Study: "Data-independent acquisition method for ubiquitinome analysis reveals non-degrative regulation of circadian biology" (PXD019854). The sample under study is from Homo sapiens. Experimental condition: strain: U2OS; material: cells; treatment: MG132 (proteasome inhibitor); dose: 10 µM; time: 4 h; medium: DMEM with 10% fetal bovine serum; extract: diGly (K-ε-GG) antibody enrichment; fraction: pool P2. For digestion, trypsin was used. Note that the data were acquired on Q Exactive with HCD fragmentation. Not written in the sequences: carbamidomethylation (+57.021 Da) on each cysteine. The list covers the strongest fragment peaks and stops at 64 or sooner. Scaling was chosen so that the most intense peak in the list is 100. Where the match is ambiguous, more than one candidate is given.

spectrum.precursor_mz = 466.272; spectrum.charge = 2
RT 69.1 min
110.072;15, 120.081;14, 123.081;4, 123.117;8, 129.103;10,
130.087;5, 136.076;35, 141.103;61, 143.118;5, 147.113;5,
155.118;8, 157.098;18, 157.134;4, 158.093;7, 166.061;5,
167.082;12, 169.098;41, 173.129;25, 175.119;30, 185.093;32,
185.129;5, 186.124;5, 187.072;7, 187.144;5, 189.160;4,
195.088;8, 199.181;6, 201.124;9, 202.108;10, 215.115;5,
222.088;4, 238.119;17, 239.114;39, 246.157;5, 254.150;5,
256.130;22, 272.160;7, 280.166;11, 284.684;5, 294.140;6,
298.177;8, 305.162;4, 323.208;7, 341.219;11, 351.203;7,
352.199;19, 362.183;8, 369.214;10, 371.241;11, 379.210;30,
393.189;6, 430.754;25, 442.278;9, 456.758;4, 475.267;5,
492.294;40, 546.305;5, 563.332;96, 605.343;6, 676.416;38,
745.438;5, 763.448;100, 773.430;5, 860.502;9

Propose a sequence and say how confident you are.
1. APSIALGFR (very strong)

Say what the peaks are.
  175.119 y1
  379.210 y3
  492.294 y4
  563.332 y5
  676.416 y6
  763.448 y7
  860.502 y8
  430.754 y8++
  169.098 b2
  256.130 b3
  369.214 b4
  158.093 y1-NH3
  305.162 y2-NH3
  362.183 y3-NH3
  475.267 y4-NH3
  546.305 y5-NH3
  745.438 y7-H2O
  238.119 b3-H2O
  351.203 b4-H2O
  141.103 a2
  341.219 a4
  157.098 internal-PS-CO
  157.134 internal-IA-CO
  167.082 internal-PS-H2O
  173.129 internal-SI-CO
  185.093 internal-PS
  185.129 internal-IA
  201.124 internal-SI
  254.150 internal-SIA-H2O
  272.160 internal-SIA
  280.166 internal-PSI-H2O
  298.177 internal-PSI
  120.081 imm. F

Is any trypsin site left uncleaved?
The peptide contains none.